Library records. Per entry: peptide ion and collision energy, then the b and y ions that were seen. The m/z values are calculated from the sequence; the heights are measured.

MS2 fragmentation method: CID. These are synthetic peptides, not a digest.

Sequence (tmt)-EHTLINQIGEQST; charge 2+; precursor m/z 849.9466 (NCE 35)
335.156 4 y_3
359.213 4 b_1
464.199 1 y_4
469.269 5 b_6++
496.272 6 b_2
521.220 5 y_5
533.298 43 b_7++
589.840 32 b_8++
597.319 7 b_3
618.351 14 b_9++
634.304 14 y_6
682.872 48 b_10++
710.403 23 b_4
746.901 100 b_11++
762.363 5 y_7
790.418 80 b_12++
823.488 71 b_5
876.406 12 y_8
937.530 22 b_6
989.490 6 y_9
1065.589 38 b_7
1102.574 3 y_10
1178.673 74 b_8
1203.622 3 y_11
1235.695 11 b_9
1340.680 2 y_12
1364.737 23 b_10

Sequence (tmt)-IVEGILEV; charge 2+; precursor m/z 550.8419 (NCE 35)
247.129 17 y_2
360.213 26 y_3
442.323 9 b_2
473.297 4 y_4
530.318 4 y_5
571.365 4 b_3
659.361 9 y_6
741.471 100 b_5
854.555 74 b_6
983.597 17 b_7

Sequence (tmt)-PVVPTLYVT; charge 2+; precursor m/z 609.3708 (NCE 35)
219.134 12 y_2
382.197 12 y_3
525.360 50 b_3
693.382 37 y_6
836.544 75 b_6
999.608 100 b_7

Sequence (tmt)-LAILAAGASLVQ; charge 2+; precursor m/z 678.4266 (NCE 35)
246.145 27 y_2
446.261 9 y_4
527.375 18 b_3
574.320 36 y_6
640.460 18 b_4
645.357 36 y_7
711.497 36 b_5
716.394 9 y_8
782.534 55 b_6
829.478 9 y_9
839.555 9 b_7
910.592 45 b_8
997.624 27 b_9
1110.708 55 b_10
1209.777 100 b_11

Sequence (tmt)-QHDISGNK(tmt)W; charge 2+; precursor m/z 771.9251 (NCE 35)
358.229 30 b_1
467.271 6 y_6++
491.251 2 b_7++
495.288 12 b_2
524.785 2 y_7++
562.355 10 y_2
593.314 13 y_8++
610.315 100 b_3
669.880 82 b_8++
676.398 10 y_3
723.399 27 b_4
733.419 23 y_4
810.431 7 b_5
820.451 35 y_5
867.452 4 b_6
933.536 91 y_6
981.495 9 b_7
1048.562 24 y_7
1185.621 38 y_8

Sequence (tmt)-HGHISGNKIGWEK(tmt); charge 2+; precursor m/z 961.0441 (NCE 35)
376.276 67 y_1
587.338 17 b_9++
624.351 83 y_9++
674.394 67 b_4
680.893 67 y_10++
691.398 33 y_3
748.419 100 y_4
749.422 17 y_11++
761.426 17 b_5
773.410 50 b_12++
861.503 33 y_5
932.490 17 b_7
1103.641 33 y_7
1173.669 83 b_9
1230.690 33 b_10
1247.695 67 y_9
1360.779 50 y_10
1545.812 33 b_12

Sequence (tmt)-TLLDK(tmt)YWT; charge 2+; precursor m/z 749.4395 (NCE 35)
331.218 12 b_1
444.302 15 b_2
471.250 1 y_5++
515.339 25 b_5++
557.386 16 b_3
584.334 3 y_7++
596.871 83 b_6++
672.413 100 b_4
689.910 79 b_7++
826.466 75 y_4
941.493 19 y_5
1029.671 3 b_5
1054.577 16 y_6
1167.661 14 y_7
1192.734 2 b_6

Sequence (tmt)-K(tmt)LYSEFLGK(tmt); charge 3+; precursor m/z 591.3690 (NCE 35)
294.218 9 b_1++
350.760 18 b_2++
376.276 8 y_1
432.291 43 b_3++
433.297 86 y_2
475.807 25 b_4++
540.329 83 b_5++
546.381 44 y_3
613.863 100 b_6++
670.405 69 b_7++
693.450 34 y_4
698.916 13 b_8++
700.512 4 b_2
822.492 13 y_5
863.576 3 b_3
909.524 20 y_6
950.608 2 b_4
1072.588 7 y_7
1079.650 4 b_5
1185.672 3 y_8
1226.719 2 b_6
1339.803 2 b_7

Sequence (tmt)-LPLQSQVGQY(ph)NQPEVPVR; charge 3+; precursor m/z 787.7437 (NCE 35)
343.254 17 b_1
348.706 2 y_6++
371.240 81 y_3
412.735 2 y_7++
440.307 4 b_2
470.309 12 y_4
553.391 8 b_3
599.351 2 y_5
655.300 8 y_10++
681.450 13 b_4
683.811 21 y_11++
696.404 100 y_6
733.345 23 y_12++
768.482 15 b_5
797.375 2 y_13++
824.462 23 y_7
896.540 21 b_6
938.505 12 y_8
995.609 96 b_7
1009.988 4 y_17++
1052.630 10 b_8
1180.689 8 b_9
1181.535 13 y_9
1366.615 8 y_11
1423.718 6 b_10
1537.761 2 b_11
1665.820 25 b_12

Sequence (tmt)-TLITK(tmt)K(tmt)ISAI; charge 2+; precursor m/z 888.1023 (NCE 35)
331.218 10 b_1
444.302 17 b_2
508.349 2 b_5++
557.386 18 b_3
559.389 3 y_6++
609.913 9 y_7++
658.434 8 b_4
666.455 9 y_8++
686.978 100 b_6++
722.997 14 y_9++
743.520 81 b_7++
760.513 14 y_5
787.036 98 b_8++
822.555 63 b_9++
1015.692 9 b_5
1117.771 12 y_6
1218.819 32 y_7
1331.903 18 y_8
1372.949 1 b_6
1444.987 11 y_9
1486.034 1 b_7

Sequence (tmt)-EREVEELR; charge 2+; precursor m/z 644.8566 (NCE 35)
288.203 81 y_2
323.182 1 y_5++
359.213 10 b_1
372.216 3 b_4++
387.703 3 y_6++
417.246 22 y_3
436.737 6 b_5++
465.754 10 y_7++
501.259 13 b_6++
515.314 15 b_2
546.288 9 y_4
557.801 15 b_7++
743.425 6 b_4
774.399 7 y_6
872.468 36 b_5
930.500 7 y_7
1001.510 100 b_6
1114.594 33 b_7

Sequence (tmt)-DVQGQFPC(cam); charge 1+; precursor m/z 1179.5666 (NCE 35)
345.197 6 b_1
444.266 10 b_2
572.324 24 b_3
629.346 18 b_4
736.308 1 y_6
757.404 97 b_5
835.377 1 y_7
904.473 100 b_6
1001.525 7 b_7